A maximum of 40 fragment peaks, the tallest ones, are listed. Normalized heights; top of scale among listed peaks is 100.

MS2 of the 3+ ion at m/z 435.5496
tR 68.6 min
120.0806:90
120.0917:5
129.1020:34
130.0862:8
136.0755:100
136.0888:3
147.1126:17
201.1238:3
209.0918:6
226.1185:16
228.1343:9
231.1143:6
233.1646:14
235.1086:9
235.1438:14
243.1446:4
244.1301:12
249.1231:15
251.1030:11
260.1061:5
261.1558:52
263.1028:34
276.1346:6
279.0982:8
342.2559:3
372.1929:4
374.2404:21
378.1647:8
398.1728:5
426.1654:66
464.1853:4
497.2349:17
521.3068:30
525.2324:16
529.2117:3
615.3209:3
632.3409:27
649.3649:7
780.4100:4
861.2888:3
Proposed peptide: FDYVMQFLNK - 0.99
Modified residues: none | Monoisotopic mass: 1303.6271 Da | Bonds covered: 8 of 9 | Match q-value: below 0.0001 | Measured neutral mass: 1303.627 Da
Labelled peaks:
120.0806:90 (imm. F)
120.0917:5 (?)
129.1020:34 (y1-H2O)
130.0862:8 (y1-NH3)
136.0755:100 (imm. Y)
136.0888:3 (?)
147.1126:17 (y1)
201.1238:3 (?)
209.0918:6 (?)
226.1185:16 (?)
228.1343:9 (int(LN))
231.1143:6 (int(VM))
233.1646:14 (?)
235.1086:9 (a2)
235.1438:14 (?)
243.1446:4 (y2-H2O)
244.1301:12 (y2-NH3)
249.1231:15 (?)
251.1030:11 (int(DY-CO))
260.1061:5 (int(MQ))
261.1558:52 (y2)
263.1028:34 (b2)
276.1346:6 (int(QF))
279.0982:8 (int(DY))
342.2559:3 (?)
372.1929:4 (?)
374.2404:21 (y3)
378.1647:8 (int(DYV))
398.1728:5 (a3)
426.1654:66 (b3)
464.1853:4 (?)
497.2349:17 (a4)
521.3068:30 (y4)
525.2324:16 (b4)
529.2117:3 (?)
615.3209:3 (?)
632.3409:27 (y5-NH3)
649.3649:7 (y5)
780.4100:4 (y6)
861.2888:3 (?)

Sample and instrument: The study's record names Homo sapiens and Mus musculus. Experimental condition: strain: C57BL/6; material: cerebellum; genotype: wild type; extract: whole tissue lysate (8 M urea); method: Orbitrap Exploris 480. Cleavage enzyme: trypsin. These are HCD spectra.